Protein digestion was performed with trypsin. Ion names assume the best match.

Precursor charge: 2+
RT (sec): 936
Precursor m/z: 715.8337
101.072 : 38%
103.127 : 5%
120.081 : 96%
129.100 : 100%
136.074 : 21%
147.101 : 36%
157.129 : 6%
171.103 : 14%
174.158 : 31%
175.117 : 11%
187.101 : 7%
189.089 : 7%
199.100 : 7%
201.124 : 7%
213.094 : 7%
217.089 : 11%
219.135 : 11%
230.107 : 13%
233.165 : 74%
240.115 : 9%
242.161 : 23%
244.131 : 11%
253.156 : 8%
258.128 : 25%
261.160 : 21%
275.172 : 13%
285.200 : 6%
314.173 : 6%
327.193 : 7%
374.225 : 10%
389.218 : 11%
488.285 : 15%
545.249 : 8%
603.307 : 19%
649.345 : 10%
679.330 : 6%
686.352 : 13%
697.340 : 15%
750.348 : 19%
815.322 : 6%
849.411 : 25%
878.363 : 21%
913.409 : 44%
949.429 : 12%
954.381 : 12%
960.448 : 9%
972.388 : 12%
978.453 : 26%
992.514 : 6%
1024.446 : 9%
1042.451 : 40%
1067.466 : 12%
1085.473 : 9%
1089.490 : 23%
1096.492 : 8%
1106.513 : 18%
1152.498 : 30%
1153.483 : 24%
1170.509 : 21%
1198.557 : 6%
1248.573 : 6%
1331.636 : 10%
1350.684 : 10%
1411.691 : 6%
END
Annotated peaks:
- imm Q, 101.072
- imm F, 120.081
- imm Y, 136.074
- a2, 233.165
- b2, 261.160
- y2, 275.172
- b3, 389.218
- y4, 488.285
- y5, 603.307
- y6-CH4SO, 686.352
- y6, 750.348
- y7-CH4SO, 849.411
- y7, 913.409
- y8-CH4SO, 978.453
- y8-H2O, 1024.446
- y8, 1042.451
- y9-CH4SO, 1106.513
- y9-H2O, 1152.498
- y9-NH3, 1153.483
- y9, 1170.509
Shortlist:
  FLQEYM(+15.99)DNVQK (confidence 0.99)
Mass error: -1.3 ppm | Backbone bonds with an ion: 7 of 10 | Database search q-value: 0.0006 | Measured neutral mass: 1429.653 Da